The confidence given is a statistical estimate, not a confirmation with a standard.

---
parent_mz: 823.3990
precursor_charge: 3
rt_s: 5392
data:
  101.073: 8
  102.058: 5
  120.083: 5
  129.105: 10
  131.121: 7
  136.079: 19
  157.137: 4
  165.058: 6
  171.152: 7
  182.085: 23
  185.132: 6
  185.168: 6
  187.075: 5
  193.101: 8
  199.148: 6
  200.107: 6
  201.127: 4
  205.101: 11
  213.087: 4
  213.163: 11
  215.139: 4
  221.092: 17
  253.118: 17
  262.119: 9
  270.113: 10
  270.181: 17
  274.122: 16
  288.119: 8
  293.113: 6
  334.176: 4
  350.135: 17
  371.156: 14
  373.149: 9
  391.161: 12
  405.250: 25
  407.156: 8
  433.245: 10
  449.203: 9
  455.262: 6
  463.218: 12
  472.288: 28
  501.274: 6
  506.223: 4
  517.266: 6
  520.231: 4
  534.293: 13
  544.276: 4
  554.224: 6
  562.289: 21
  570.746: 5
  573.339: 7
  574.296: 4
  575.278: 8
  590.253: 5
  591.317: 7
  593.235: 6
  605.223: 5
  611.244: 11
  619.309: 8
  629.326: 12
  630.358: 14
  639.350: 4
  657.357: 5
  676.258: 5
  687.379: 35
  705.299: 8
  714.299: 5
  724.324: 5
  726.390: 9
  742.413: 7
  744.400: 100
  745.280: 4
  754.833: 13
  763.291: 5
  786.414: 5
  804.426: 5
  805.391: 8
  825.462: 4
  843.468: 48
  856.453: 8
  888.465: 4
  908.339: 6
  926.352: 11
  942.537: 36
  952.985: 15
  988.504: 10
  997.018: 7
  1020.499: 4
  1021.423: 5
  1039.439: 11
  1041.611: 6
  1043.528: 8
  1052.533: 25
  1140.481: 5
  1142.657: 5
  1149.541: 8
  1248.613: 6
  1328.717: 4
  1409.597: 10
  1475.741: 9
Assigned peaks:
y8 744.400
y9 843.468
y10 942.537
y7 687.379
y4 472.288
b2 274.122
y6 630.358
b9 1039.439
b8 926.352
b13-H2O 1409.597
y8-H2O 726.390
int TGE 288.119
y5 573.339
y11 1041.611
y4-NH3 455.262
b8-H2O 908.339
b6 676.258
b10 1140.481
b5 605.223
b9-H2O 1021.423
y12 1142.657
b7 763.291
y9-H2O 825.462
b7-H2O 745.280
y18-NH3^2 888.465
y14 1328.717
Proposed sequence: LC[+57.0215]SEDASYITGETVVVGGGTPSRL
Confidence in the match: 0.90
Precursor mass error: -6.0 ppm
Matched intensity: 38%
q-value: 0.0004
Protein's organism: Homo sapiens
Measured neutral mass: 2467.175 Da
Likely interfering peptide: ELQKSAFSEEVNIKTAEAQLAY (3+), giving y2 253.118, b6 657.357, b7 804.426, b9 1020.499, b10 1149.541, b11 1248.613, b13 1475.741

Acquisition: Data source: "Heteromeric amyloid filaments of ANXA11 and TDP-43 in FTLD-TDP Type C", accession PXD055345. Taxonomy: Homo sapiens. Experimental condition: material: prefrontal cortex, sarkosyl-insoluble filament extract; clinical group: FTLD-TDP type C; extract: sarkosyl-insoluble, chymotrypsin digest; fraction: 3. Proteins were digested with chymotrypsin. Run on Q Exactive Plus, fragmented with HCD.